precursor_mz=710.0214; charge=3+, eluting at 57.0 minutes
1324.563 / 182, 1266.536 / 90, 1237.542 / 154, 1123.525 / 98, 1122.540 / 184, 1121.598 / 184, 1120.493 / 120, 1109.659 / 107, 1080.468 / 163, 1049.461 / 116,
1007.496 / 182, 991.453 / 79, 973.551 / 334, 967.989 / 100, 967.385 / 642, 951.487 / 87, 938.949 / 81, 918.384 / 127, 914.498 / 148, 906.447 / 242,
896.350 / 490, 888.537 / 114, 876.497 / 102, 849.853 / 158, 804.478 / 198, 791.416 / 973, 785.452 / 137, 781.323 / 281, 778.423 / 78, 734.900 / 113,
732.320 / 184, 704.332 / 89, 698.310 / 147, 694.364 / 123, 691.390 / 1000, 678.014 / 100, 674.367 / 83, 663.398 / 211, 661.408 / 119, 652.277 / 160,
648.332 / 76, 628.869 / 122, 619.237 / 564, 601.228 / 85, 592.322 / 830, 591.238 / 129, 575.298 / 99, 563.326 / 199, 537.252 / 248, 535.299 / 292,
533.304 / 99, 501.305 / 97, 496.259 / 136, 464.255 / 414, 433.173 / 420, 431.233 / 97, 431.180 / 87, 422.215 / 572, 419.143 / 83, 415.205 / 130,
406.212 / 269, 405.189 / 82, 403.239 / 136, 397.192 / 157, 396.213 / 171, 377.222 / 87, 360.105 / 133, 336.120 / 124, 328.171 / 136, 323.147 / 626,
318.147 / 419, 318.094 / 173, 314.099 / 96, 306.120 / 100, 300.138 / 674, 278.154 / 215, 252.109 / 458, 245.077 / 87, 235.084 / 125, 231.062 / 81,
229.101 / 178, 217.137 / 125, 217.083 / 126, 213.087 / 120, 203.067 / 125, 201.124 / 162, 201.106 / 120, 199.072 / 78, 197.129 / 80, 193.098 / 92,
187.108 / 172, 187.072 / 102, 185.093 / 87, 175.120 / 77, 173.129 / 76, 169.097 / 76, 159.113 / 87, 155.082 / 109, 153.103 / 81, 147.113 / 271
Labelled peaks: 147.113: y1+ +K, 278.154: y2+ +M, 377.222: y3+ +V, 464.255: y4+ +S, 563.326: y5+ +V, 694.364: y6+ +M, 791.416: y7+ +P, 396.213: y7++, 906.447: y8+ +D, 1007.496: y9+ +T, 1237.542: y11+ +DD, 252.109: b2+ +NH, 323.147: b3+ +A, 422.215: b4+ +V, 535.299: b5+ +I, 592.322: b6+ +G, 691.390: b7+ +V, 804.478: b8+ +L, 235.084: b2-NH3+, 306.120: b3-NH3+, 405.189: b4-NH3+, 575.298: b6-NH3+, 674.367: b7-NH3+, 663.398: a7+, 300.138: internal MVS-H2O, 318.094: internal SDD, 318.147: internal MVS, 328.171: internal PMV, 415.205: internal PMVS, 419.143: internal SDDT, 431.180: internal LSDD
Best hit: NHAVIGVLSDDTDPMVSVMK
Estimated probability: 0.99
Modifications: none; Precursor error: +3.9 ppm; Bond coverage: 17 of 19; Precursor neutral mass: 2127.042 Da

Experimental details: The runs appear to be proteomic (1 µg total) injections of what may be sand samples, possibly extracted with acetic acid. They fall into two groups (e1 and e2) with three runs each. The sample was digested using trypsin. Fragmentation type: HCD.